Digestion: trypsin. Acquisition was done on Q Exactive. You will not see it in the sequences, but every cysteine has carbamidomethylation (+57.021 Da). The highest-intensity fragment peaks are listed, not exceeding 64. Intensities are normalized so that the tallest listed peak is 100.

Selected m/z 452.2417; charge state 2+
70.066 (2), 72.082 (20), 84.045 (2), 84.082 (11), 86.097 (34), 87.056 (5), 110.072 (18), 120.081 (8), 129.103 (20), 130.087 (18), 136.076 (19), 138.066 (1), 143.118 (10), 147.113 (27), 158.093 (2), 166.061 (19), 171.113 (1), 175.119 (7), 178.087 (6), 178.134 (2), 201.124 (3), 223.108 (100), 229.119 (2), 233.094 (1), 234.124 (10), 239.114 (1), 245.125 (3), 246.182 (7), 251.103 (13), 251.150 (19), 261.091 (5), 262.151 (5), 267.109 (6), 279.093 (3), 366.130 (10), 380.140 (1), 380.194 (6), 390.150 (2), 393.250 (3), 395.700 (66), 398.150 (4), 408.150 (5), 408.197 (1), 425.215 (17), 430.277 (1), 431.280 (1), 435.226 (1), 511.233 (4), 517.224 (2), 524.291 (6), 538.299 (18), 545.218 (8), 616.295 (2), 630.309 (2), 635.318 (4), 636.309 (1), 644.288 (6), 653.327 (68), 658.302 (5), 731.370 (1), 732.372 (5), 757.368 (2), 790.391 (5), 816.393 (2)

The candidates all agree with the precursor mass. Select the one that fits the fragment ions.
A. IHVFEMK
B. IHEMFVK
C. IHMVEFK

B; IHEMFVK. A count of matched b and y ions gives 6 for A, 12 for B and 6 for C.

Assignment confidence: 99%
Peak identities: 72.08 V immonium, 84.05 E-H2O immonium, 84.08 K-NH3 immonium, 86.10 L/I immonium, 110.07 H immonium, 120.08 F immonium, 129.10 y1-H2O, 130.09 y1-NH3, 147.11 y1, 233.09 internal EM-CO, 239.11 internal HE-CO, 246.18 y2, 251.15 b2, 261.09 internal EM, 267.11 internal HE, 380.14 internal HEM-H2O, 380.19 b3, 393.25 y3, 395.70 y6²⁺, 398.15 internal HEM, 511.23 b4, 524.29 y4, 545.22 internal HEMF, 630.31 a5, 635.32 y5-H2O, 636.31 y5-NH3, 653.33 y5, 658.30 b5, 757.37 b6, 790.39 y6
Probable co-eluting peptide: SYDIYSR, 2+, precursor 452.21. Ions: 175.12 y1, 251.10 b2, 262.15 y2, 366.13 b3, 425.22 y3, 538.30 y4, 816.39 y6